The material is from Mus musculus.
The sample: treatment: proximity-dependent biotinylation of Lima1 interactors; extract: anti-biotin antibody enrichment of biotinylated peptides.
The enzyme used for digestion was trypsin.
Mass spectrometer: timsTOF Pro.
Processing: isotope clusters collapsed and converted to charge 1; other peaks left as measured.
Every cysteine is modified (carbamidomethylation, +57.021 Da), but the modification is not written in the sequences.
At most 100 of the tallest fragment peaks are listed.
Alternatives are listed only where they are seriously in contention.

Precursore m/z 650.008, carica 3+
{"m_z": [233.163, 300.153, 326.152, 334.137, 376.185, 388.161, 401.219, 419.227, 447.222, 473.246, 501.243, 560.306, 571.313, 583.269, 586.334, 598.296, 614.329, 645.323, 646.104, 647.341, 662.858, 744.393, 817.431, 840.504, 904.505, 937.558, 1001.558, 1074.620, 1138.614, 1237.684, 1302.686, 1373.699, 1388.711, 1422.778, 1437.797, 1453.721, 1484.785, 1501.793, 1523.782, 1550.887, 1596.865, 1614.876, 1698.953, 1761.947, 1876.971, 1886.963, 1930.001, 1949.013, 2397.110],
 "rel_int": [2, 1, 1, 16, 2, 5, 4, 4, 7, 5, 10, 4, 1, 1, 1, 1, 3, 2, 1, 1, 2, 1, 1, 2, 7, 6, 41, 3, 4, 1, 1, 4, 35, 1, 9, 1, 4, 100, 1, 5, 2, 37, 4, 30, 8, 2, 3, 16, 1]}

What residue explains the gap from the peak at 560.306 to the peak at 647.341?
The spacing of 87.035 matches serine (S), whose residue mass is 87.032.

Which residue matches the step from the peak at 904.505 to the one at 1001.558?
Spacing 97.053 -> proline (P), residue mass 97.053.

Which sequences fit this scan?
* ADFILSYHPPIFRPM[Oxidation]K | very high, 99%

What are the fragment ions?
  1501.793 y12
  1001.558 y8
  1614.876 y13
  1388.711 y11
  1761.947 y14
  334.137 b3
  501.243 int(LSYH)
  1437.797 y12-CH4SO
  1876.971 y15
  904.505 y7
  447.222 b4
  937.558 y8-CH4SO
  388.161 int(SYH)
  1550.887 y13-CH4SO
  1138.614 y9
  560.306 b5
  419.227 a4
  1074.620 y9-CH4SO
  1596.865 y13-H2O
  376.185 int(DFI)
  840.504 y7-CH4SO
  1237.684 y10-CH4SO
  647.341 b6

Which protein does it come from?
NIF3-like protein 1 (Nif3l1, Q9EQ80), residues 85 to 100; the same sequence is also encoded elsewhere (other genes: 1).

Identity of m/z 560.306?
The signal at m/z 560.306 corresponds to b5, namely the first 5 residues (ADFIL), charge 1+.